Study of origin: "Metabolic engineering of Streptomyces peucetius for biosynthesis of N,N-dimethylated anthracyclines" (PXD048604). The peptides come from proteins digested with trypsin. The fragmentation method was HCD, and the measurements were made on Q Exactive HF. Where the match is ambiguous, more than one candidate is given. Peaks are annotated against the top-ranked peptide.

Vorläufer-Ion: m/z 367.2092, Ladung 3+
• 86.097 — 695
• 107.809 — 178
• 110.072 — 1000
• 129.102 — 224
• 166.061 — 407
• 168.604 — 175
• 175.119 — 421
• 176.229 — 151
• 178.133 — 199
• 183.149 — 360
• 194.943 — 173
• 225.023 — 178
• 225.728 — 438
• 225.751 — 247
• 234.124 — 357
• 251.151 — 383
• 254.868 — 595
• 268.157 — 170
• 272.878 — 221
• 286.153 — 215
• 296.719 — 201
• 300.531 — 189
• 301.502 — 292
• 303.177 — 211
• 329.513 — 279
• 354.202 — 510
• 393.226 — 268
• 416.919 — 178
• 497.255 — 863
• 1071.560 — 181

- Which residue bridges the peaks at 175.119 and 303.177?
  Observed 128.058, residue mass 128.059, matched to glutamine (Q).

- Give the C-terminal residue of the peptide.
  Arginine (R).

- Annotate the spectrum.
  86.097 = imm. L/I, 110.072 = imm. H, 175.119 = y1, 251.151 = b2, 286.153 = y2-NH3, 303.177 = y2, 329.513 = y9(3+), 354.202 = y6(2+), 393.226 = b4, 497.255 = y4

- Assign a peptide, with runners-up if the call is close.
  LHAAPLGHQR
Assignment confidence: 99%